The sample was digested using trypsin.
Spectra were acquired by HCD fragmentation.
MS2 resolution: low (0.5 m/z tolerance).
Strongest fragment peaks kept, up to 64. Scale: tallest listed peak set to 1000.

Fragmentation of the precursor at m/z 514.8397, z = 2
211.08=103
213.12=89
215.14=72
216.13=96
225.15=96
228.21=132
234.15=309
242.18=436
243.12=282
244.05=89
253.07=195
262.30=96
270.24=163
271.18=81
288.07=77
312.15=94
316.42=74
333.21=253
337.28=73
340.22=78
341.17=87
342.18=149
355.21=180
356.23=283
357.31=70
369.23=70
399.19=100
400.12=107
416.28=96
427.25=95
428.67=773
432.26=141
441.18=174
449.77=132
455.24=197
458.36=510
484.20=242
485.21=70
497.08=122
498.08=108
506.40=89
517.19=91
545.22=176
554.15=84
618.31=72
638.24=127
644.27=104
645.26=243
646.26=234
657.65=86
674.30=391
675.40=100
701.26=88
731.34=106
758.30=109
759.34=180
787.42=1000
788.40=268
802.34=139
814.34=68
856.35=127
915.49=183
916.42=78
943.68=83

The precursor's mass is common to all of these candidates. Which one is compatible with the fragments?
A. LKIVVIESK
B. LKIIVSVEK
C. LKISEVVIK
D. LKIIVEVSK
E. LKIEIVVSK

E - LKIEIVVSK.

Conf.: 0.99
Annotation: 225.15 -> b2-17, 234.15 -> y2, 242.18 -> b2, 333.21 -> y3, 337.28 -> b3-18, 355.21 -> b3, 432.26 -> y4, 458.36 -> y8^2, 484.20 -> b4, 485.21 -> b4 13C, 545.22 -> y5, 674.30 -> y6, 675.40 -> y6 13C, 787.42 -> y7, 788.40 -> y7 13C, 915.49 -> y8, 916.42 -> y8 13C